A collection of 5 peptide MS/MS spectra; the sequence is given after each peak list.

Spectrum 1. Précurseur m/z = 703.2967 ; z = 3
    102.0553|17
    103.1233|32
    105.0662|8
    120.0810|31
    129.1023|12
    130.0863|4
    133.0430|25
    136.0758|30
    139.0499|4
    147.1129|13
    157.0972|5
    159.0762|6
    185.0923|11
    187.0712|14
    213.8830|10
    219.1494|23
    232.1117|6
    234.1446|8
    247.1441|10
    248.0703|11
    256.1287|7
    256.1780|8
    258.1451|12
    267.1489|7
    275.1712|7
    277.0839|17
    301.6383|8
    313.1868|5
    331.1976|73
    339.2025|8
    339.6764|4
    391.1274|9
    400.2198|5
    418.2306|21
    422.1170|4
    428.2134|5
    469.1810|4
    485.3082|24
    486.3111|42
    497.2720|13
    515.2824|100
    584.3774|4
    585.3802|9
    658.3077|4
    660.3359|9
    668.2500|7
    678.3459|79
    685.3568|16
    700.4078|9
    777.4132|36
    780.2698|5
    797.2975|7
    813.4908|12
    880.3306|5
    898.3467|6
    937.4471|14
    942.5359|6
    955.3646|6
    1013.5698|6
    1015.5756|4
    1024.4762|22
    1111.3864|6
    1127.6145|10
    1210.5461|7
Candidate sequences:
1. VFC[Carbamidomethyl]NM[Oxidation]ETGESC[Carbamidomethyl]VYPSPSK [high]
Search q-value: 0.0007
Ion assignments:
    102.0553|17 [immonium E]
    103.1233|32 [n/a]
    105.0662|8 [n/a]
    120.0810|31 [immonium F]
    129.1023|12 [y1-H2O]
    130.0863|4 [y1-NH3]
    133.0430|25 [immonium C(cam)]
    136.0758|30 [immonium Y]
    139.0499|4 [n/a]
    147.1129|13 [y1]
    157.0972|5 [y3-H2O(2+)]
    159.0762|6 [int(TG)]
    185.0923|11 [int(PS)]
    187.0712|14 [int(GE)]
    213.8830|10 [n/a]
    219.1494|23 [a2]
    232.1117|6 [n/a]
    234.1446|8 [y2]
    247.1441|10 [b2]
    248.0703|11 [int(SC[Carbamidomethyl])]
    256.1287|7 [n/a]
    256.1780|8 [n/a]
    258.1451|12 [y5(2+)]
    267.1489|7 [n/a]
    275.1712|7 [n/a]
    277.0839|17 [int(M[Oxidation]E)]
    301.6383|8 [n/a]
    313.1868|5 [y3-H2O]
    331.1976|73 [y3]
    339.2025|8 [n/a]
    339.6764|4 [y6(2+)]
    391.1274|9 [int(NM[Oxidation]E)]
    400.2198|5 [y4-H2O]
    418.2306|21 [y4]
    422.1170|4 [int(C[Carbamidomethyl]NM[Oxidation])]
    428.2134|5 [n/a]
    469.1810|4 [n/a]
    485.3082|24 [n/a]
    486.3111|42 [n/a]
    497.2720|13 [y5-H2O]
    515.2824|100 [y5]
    584.3774|4 [n/a]
    585.3802|9 [n/a]
    658.3077|4 [n/a]
    660.3359|9 [y6-H2O]
    668.2500|7 [b5]
    678.3459|79 [y6]
    685.3568|16 [n/a]
    700.4078|9 [n/a]
    777.4132|36 [y7]
    780.2698|5 [b6-NH3]
    797.2975|7 [b6]
    813.4908|12 [n/a]
    880.3306|5 [b7-H2O]
    898.3467|6 [b7]
    937.4471|14 [y8]
    942.5359|6 [n/a]
    955.3646|6 [b8]
    1013.5698|6 [n/a]
    1015.5756|4 [n/a]
    1024.4762|22 [y9]
    1111.3864|6 [n/a]
    1127.6145|10 [n/a]
    1210.5461|7 [y11]

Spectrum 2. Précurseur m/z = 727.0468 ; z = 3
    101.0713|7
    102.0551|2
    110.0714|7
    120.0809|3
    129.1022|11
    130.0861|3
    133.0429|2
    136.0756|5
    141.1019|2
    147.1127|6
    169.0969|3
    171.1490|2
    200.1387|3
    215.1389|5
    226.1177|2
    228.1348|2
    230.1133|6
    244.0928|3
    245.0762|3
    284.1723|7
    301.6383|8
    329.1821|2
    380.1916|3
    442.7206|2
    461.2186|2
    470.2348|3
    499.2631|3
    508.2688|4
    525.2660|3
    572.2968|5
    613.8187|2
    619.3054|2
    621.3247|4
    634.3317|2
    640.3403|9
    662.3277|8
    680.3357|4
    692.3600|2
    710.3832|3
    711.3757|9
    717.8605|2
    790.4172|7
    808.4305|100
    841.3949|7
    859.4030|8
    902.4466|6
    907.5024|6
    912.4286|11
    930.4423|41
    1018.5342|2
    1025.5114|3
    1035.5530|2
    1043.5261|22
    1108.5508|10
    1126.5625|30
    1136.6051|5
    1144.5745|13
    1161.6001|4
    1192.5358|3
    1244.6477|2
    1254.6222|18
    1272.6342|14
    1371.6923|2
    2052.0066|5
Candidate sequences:
1. ELHLDHNALTQVPAGLGEHK [high]
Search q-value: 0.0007
Ion assignments:
    101.0713|7 [immonium Q]
    102.0551|2 [a1]
    110.0714|7 [immonium H]
    120.0809|3 [n/a]
    129.1022|11 [y1-H2O]
    130.0861|3 [y1-NH3]
    133.0429|2 [n/a]
    136.0756|5 [n/a]
    141.1019|2 [int(PA-CO)]
    147.1127|6 [y1]
    169.0969|3 [int(PA)]
    171.1490|2 [n/a]
    200.1387|3 [int(QV-CO)]
    215.1389|5 [a2]
    226.1177|2 [int(PAG)]
    228.1348|2 [int(QV)]
    230.1133|6 [int(TQ)]
    244.0928|3 [n/a]
    245.0762|3 [n/a]
    284.1723|7 [y2]
    301.6383|8 [n/a]
    329.1821|2 [int(TQV)]
    380.1916|3 [b3]
    442.7206|2 [n/a]
    461.2186|2 [n/a]
    470.2348|3 [y4]
    499.2631|3 [n/a]
    508.2688|4 [n/a]
    525.2660|3 [int(PAGLGE)]
    572.2968|5 [n/a]
    613.8187|2 [n/a]
    619.3054|2 [n/a]
    621.3247|4 [n/a]
    634.3317|2 [n/a]
    640.3403|9 [y6]
    662.3277|8 [n/a]
    680.3357|4 [n/a]
    692.3600|2 [n/a]
    710.3832|3 [n/a]
    711.3757|9 [y7]
    717.8605|2 [n/a]
    790.4172|7 [y8-H2O]
    808.4305|100 [y8]
    841.3949|7 [b7-H2O]
    859.4030|8 [b7]
    902.4466|6 [a8]
    907.5024|6 [y9]
    912.4286|11 [b8-H2O]
    930.4423|41 [b8]
    1018.5342|2 [y10-NH3]
    1025.5114|3 [b9-H2O]
    1035.5530|2 [y10]
    1043.5261|22 [b9]
    1108.5508|10 [n/a]
    1126.5625|30 [b10-H2O]
    1136.6051|5 [y11]
    1144.5745|13 [b10]
    1161.6001|4 [n/a]
    1192.5358|3 [n/a]
    1244.6477|2 [n/a]
    1254.6222|18 [b11-H2O]
    1272.6342|14 [b11]
    1371.6923|2 [b12]
    2052.0066|5 [n/a]

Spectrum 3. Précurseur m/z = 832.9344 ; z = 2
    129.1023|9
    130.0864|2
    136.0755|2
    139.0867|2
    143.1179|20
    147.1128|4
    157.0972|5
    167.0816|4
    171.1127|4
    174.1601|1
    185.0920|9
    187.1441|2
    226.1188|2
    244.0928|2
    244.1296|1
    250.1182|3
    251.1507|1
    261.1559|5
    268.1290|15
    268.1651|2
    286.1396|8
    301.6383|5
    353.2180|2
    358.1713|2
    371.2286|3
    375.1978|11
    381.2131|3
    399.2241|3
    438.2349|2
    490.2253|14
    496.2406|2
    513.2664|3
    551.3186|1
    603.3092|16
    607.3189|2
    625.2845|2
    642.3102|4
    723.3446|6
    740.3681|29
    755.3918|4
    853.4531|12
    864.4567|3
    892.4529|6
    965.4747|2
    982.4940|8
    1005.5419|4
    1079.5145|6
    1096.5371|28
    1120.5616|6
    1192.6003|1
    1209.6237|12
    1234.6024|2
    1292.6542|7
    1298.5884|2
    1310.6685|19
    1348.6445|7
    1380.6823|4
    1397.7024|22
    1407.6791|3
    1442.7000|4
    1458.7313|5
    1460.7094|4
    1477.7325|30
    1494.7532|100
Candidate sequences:
1. GLPSTLNELHLDNNK [high]
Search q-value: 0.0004
Ion assignments:
    129.1023|9 [y1-H2O]
    130.0864|2 [y1-NH3]
    136.0755|2 [n/a]
    139.0867|2 [n/a]
    143.1179|20 [a2]
    147.1128|4 [y1]
    157.0972|5 [int(PS-CO)]
    167.0816|4 [int(PS-H2O)]
    171.1127|4 [b2]
    174.1601|1 [n/a]
    185.0920|9 [int(PS)]
    187.1441|2 [n/a]
    226.1188|2 [n/a]
    244.0928|2 [int(NE)]
    244.1296|1 [y2-NH3]
    250.1182|3 [n/a]
    251.1507|1 [int(LH)]
    261.1559|5 [y2]
    268.1290|15 [int(PST-H2O)]
    268.1651|2 [b3]
    286.1396|8 [int(PST)]
    301.6383|5 [n/a]
    353.2180|2 [n/a]
    358.1713|2 [y3-NH3]
    371.2286|3 [n/a]
    375.1978|11 [y3]
    381.2131|3 [n/a]
    399.2241|3 [int(LPST)]
    438.2349|2 [b5-H2O]
    490.2253|14 [y4]
    496.2406|2 [n/a]
    513.2664|3 [int(PSTLN)]
    551.3186|1 [b6-H2O]
    603.3092|16 [y5]
    607.3189|2 [n/a]
    625.2845|2 [n/a]
    642.3102|4 [int(PSTLNE)]
    723.3446|6 [y6-NH3]
    740.3681|29 [y6]
    755.3918|4 [n/a]
    853.4531|12 [y7]
    864.4567|3 [n/a]
    892.4529|6 [n/a]
    965.4747|2 [y8-NH3]
    982.4940|8 [y8]
    1005.5419|4 [n/a]
    1079.5145|6 [y9-NH3]
    1096.5371|28 [y9]
    1120.5616|6 [n/a]
    1192.6003|1 [y10-NH3]
    1209.6237|12 [y10]
    1234.6024|2 [n/a]
    1292.6542|7 [y11-H2O]
    1298.5884|2 [n/a]
    1310.6685|19 [y11]
    1348.6445|7 [n/a]
    1380.6823|4 [y12-NH3]
    1397.7024|22 [y12]
    1407.6791|3 [n/a]
    1442.7000|4 [n/a]
    1458.7313|5 [n/a]
    1460.7094|4 [n/a]
    1477.7325|30 [y13-NH3]
    1494.7532|100 [y13]

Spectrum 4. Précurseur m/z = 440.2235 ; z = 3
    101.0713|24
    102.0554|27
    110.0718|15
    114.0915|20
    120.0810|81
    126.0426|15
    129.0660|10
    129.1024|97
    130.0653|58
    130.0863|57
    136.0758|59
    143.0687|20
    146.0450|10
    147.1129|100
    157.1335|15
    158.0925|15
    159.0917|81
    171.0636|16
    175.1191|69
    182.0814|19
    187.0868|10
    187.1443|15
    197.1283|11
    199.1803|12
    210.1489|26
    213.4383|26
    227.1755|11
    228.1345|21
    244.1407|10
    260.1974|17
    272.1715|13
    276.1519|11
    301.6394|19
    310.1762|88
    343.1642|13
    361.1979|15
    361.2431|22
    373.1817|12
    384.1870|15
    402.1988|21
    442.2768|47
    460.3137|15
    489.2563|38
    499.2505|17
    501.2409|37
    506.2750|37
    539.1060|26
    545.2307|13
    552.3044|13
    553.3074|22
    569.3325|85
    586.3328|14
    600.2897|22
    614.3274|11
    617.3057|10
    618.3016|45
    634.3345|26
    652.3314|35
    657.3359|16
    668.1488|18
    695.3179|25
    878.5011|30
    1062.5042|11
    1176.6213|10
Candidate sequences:
1. KGDTPWQAM[Oxidation]LR [high]
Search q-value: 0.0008
Ion assignments:
    101.0713|24 [immonium Q]
    102.0554|27 [n/a]
    110.0718|15 [n/a]
    114.0915|20 [n/a]
    120.0810|81 [n/a]
    126.0426|15 [n/a]
    129.0660|10 [n/a]
    129.1024|97 [n/a]
    130.0653|58 [n/a]
    130.0863|57 [n/a]
    136.0758|59 [n/a]
    143.0687|20 [n/a]
    146.0450|10 [n/a]
    147.1129|100 [n/a]
    157.1335|15 [n/a]
    158.0925|15 [y1-NH3]
    159.0917|81 [immonium W]
    171.0636|16 [n/a]
    175.1191|69 [y1]
    182.0814|19 [n/a]
    187.0868|10 [n/a]
    187.1443|15 [n/a]
    197.1283|11 [n/a]
    199.1803|12 [n/a]
    210.1489|26 [n/a]
    213.4383|26 [n/a]
    227.1755|11 [n/a]
    228.1345|21 [n/a]
    244.1407|10 [n/a]
    260.1974|17 [n/a]
    272.1715|13 [n/a]
    276.1519|11 [n/a]
    301.6394|19 [n/a]
    310.1762|88 [n/a]
    343.1642|13 [n/a]
    361.1979|15 [n/a]
    361.2431|22 [n/a]
    373.1817|12 [n/a]
    384.1870|15 [b4-H2O]
    402.1988|21 [b4]
    442.2768|47 [y4-CH4SO]
    460.3137|15 [n/a]
    489.2563|38 [n/a]
    499.2505|17 [b5]
    501.2409|37 [n/a]
    506.2750|37 [y4]
    539.1060|26 [n/a]
    545.2307|13 [n/a]
    552.3044|13 [n/a]
    553.3074|22 [n/a]
    569.3325|85 [n/a]
    586.3328|14 [n/a]
    600.2897|22 [n/a]
    614.3274|11 [n/a]
    617.3057|10 [y5-NH3]
    618.3016|45 [n/a]
    634.3345|26 [y5]
    652.3314|35 [n/a]
    657.3359|16 [n/a]
    668.1488|18 [n/a]
    695.3179|25 [n/a]
    878.5011|30 [n/a]
    1062.5042|11 [n/a]
    1176.6213|10 [n/a]

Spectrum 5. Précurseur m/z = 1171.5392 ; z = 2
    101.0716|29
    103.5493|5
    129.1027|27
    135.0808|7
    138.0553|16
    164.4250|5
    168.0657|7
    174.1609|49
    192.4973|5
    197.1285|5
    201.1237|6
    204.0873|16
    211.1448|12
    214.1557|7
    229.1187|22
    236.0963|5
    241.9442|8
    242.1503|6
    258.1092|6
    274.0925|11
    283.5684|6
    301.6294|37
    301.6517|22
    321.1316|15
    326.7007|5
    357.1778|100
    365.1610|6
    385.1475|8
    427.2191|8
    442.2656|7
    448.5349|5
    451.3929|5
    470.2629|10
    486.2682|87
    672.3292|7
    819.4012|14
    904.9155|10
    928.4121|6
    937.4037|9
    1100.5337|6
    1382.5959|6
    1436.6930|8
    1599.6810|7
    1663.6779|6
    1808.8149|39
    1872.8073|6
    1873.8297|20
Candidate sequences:
1. VEQLPLTDAM[Oxidation]FM[Oxidation]DFGEPNQK [fairly high]
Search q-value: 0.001
Ion assignments:
    101.0716|29 [immonium Q]
    103.5493|5 [n/a]
    129.1027|27 [y1-H2O]
    135.0808|7 [n/a]
    138.0553|16 [n/a]
    164.4250|5 [n/a]
    168.0657|7 [n/a]
    174.1609|49 [n/a]
    192.4973|5 [n/a]
    197.1285|5 [n/a]
    201.1237|6 [a2]
    204.0873|16 [n/a]
    211.1448|12 [n/a]
    214.1557|7 [n/a]
    229.1187|22 [b2]
    236.0963|5 [n/a]
    241.9442|8 [n/a]
    242.1503|6 [n/a]
    258.1092|6 [n/a]
    274.0925|11 [n/a]
    283.5684|6 [n/a]
    301.6294|37 [n/a]
    301.6517|22 [n/a]
    321.1316|15 [n/a]
    326.7007|5 [n/a]
    357.1778|100 [b3]
    365.1610|6 [n/a]
    385.1475|8 [n/a]
    427.2191|8 [int(PLTD)]
    442.2656|7 [a4]
    448.5349|5 [n/a]
    451.3929|5 [n/a]
    470.2629|10 [b4]
    486.2682|87 [y4]
    672.3292|7 [y6]
    819.4012|14 [y7]
    904.9155|10 [n/a]
    928.4121|6 [n/a]
    937.4037|9 [n/a]
    1100.5337|6 [n/a]
    1382.5959|6 [n/a]
    1436.6930|8 [n/a]
    1599.6810|7 [n/a]
    1663.6779|6 [n/a]
    1808.8149|39 [y16-CH4SO]
    1872.8073|6 [y16]
    1873.8297|20 [n/a]

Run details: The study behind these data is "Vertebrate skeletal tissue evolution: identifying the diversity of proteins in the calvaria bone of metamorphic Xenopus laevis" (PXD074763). The biological material was derived from Xenopus laevis. Protein digestion was performed with trypsin. Spectra were acquired on Q Exactive HF-X. Fragments with a clear isotope pattern were recalculated as singly charged ions.